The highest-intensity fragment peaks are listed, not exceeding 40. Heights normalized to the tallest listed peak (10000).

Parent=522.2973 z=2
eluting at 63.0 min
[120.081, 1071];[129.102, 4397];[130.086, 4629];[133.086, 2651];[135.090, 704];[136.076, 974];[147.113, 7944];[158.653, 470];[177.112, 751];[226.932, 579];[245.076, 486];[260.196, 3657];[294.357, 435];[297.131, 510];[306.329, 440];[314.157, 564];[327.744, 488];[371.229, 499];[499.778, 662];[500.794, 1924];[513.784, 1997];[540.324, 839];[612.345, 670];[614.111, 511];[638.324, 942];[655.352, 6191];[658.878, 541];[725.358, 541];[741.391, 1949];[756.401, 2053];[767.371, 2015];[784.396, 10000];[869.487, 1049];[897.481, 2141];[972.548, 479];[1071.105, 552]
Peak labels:
147.113  y1 +K
260.196  y2 +I
314.157  b2 +[Carbamyl]-NR
540.324  b4 +LI
655.352  b5 +D
784.396  b6 +E
897.481  b7 +I
129.102  y1-18
130.086  y1-17
371.229  y3-18
297.131  b2-17
638.324  b5-17
767.371  b6-17
756.401  a6
869.487  a7
513.784  precursor-17^2+
245.076  internal DE
What it could be:
#1 [Carbamyl]-NRLIDEIK - 85%
#2 something unlisted - 15%
Modifications: carbamylation on the N-terminus; Formula: C44H78N14O15; Theoretical neutral mass: 1042.5771 Da; Precursor error: +2.8 ppm; Intensity explained: 75%; Precursor neutral mass: 1042.580 Da; Order not shown by the fragments: N1-R2

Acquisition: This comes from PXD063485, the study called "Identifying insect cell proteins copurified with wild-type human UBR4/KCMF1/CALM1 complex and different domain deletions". The sample was taken from Trichoplusia ni. Sample conditions: strain: High Five cells; material: purified recombinant human UBR4/KCMF1/CALM1 complex with copurified insect proteins; extract: HisTrap affinity and size-exclusion purification. Digestion was done with trypsin. Mass spectrometer Orbitrap Exploris 480, fragmentation HCD.